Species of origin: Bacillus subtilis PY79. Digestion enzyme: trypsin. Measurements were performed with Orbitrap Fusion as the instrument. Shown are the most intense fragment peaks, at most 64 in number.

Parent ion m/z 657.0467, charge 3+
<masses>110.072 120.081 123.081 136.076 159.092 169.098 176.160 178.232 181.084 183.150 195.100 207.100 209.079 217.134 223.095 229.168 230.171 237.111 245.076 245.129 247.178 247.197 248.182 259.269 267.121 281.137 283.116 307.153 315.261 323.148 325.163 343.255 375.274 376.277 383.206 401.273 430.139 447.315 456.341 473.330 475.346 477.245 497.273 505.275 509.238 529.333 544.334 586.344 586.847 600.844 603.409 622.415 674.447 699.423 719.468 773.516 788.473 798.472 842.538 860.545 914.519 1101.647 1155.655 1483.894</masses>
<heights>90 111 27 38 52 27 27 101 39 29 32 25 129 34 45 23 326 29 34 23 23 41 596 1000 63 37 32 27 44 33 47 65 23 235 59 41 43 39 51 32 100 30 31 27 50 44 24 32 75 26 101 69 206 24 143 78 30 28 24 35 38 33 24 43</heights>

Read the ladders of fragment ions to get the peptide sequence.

The neutral mass of the precursor (m/z 657.0467, 3+) is 1968.118 Da.

y ladder, read from the C-terminal end, beginning with water plus a proton (19.018):
y1 376.277: +357.259 = K(+229.16)
y2 475.346: +99.069 = V
y3 622.415: +147.069 = F
y4 719.468: +97.053 = P
The last y ion falls 1249.66 short of MH+, which corresponds to a gap (residues unknown)

With a proton (1.007) as the starting point, the b ladder from the N-terminus reads:
b1 343.255: +342.248 = L/I with the terminal +229.16
b2 456.341: +113.086 = L/I
b3 603.409: +147.068 = F
b4 674.447: +71.038 = A
b5 773.516: +99.069 = V
b6 860.545: +87.029 = S

b 860.545 plus y 719.468 differs from the neutral mass plus two protons by 390.12 = a gap (residues unknown)

Result: (+229.16)-LLFAVS[gap 390.12]PFVK(+229.16), incomplete where a mass is shown. L stands for leucine or isoleucine, which have the same mass.

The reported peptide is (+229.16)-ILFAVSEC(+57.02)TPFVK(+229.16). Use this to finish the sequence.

390.12 = EC(+57.02)T (calculated 390.121)
Calculated mass 1968.116 Da; observed 1968.118 Da.

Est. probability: 0.99
Peaks accounted for:
230.171: cleaved tag
376.277: y1
674.447: b4
719.468: y4
120.081: Imm-F
603.409: b3
475.346: y2
773.516: b5
622.415: y3
343.255: b1
456.341: b2
315.261: a1
860.545: b6
842.538: b6-H2O